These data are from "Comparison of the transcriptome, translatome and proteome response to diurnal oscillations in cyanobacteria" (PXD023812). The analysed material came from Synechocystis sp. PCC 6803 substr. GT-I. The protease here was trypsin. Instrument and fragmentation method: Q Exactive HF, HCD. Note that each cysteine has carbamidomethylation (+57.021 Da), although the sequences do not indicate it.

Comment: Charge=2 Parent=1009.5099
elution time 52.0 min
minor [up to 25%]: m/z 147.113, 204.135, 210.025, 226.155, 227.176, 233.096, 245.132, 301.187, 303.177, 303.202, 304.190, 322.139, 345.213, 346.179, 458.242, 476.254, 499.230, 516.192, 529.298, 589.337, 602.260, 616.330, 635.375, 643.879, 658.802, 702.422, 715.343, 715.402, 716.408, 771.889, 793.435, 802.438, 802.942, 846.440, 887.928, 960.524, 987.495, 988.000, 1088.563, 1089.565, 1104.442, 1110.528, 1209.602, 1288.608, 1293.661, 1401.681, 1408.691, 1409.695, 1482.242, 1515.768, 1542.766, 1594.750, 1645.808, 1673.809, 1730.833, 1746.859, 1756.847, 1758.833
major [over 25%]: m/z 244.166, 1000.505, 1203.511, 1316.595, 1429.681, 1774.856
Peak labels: y1 147.113, y2 244.166, y3 345.213, y4 476.254, y5 589.337, y6 702.422, y11 2+ 643.879, y14 2+ 802.438, b5 516.192, b10 1104.442, b11 1203.511, b11 2+ 602.260, b12 1316.595, b12 2+ 658.802, b13 1429.681, b13 2+ 715.343, b14 1542.766, b14 2+ 771.889, b15 1673.809, b16 1774.856, b16 2+ 887.928, y2-H2O 226.155, y4-H2O 458.242, y14-H2O 2+ 793.435, b16-H2O 1756.847, a12 1288.608, a13 1401.681, a15 1645.808, a16 1746.859, precursor-H2O 2+ 1000.505, II internal 227.176, MT internal 233.096, LM internal 245.132, LMT internal 346.179, y14 2+ iso1 802.942
Sequence: [-17.0265]-QSTDTTDRSEVIILMTPK, 99%
Formula: C85H144N22O32S; Calculated mass: 2017.0038 Da; Error: +0.7 ppm; Cleavages seen: 11 of 17; Source protein: General secretion pathway protein D (gspD, P74189); Measured neutral mass: 2017.005 Da
Likely interfering peptide: TGYTGEDGFEIMVSPEVGK (2+), giving y2 204.135, y3 303.202, b3 322.139, y5 529.298, y6 616.330, y7 715.402, y8 846.440, y10 1088.563